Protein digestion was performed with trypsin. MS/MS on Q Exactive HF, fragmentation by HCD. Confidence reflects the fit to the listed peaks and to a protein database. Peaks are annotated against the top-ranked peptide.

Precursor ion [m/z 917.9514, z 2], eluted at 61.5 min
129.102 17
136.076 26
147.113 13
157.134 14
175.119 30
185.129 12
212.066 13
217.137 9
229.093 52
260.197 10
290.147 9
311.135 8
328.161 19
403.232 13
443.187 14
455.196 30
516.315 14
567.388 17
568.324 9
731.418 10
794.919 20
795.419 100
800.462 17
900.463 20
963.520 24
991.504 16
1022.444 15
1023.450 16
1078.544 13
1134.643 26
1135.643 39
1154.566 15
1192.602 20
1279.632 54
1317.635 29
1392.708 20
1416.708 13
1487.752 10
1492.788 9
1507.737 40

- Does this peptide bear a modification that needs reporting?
  Nope.

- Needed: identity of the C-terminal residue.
  R, arginine.

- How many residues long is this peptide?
  It contains 16 residues.

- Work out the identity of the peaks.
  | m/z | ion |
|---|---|
| 136.076 | imm(Y) |
| 175.119 | y1 |
| 212.066 | b2-NH3 |
| 229.093 | b2 |
| 290.147 | y2 |
| 311.135 | b3-NH3 |
| 328.161 | b3 |
| 403.232 | y3 |
| 443.187 | b4 |
| 516.315 | y4 |
| 800.462 | y7 |
| 963.520 | y8 |
| 1078.544 | y9 |
| 1192.602 | y10 |
| 1279.632 | y11 |
| 1392.708 | y12 |
| 1507.737 | y13 |

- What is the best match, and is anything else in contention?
  * NNVDLSNDYGNIILDR (99%)

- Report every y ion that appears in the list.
  y1, y2, y3, y4, y7, y8, y9, y10, y11, y12 and y13.

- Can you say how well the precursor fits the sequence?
  The error is +1.4 ppm relative to the theoretical m/z of 917.9501.

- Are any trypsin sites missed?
  None were missed.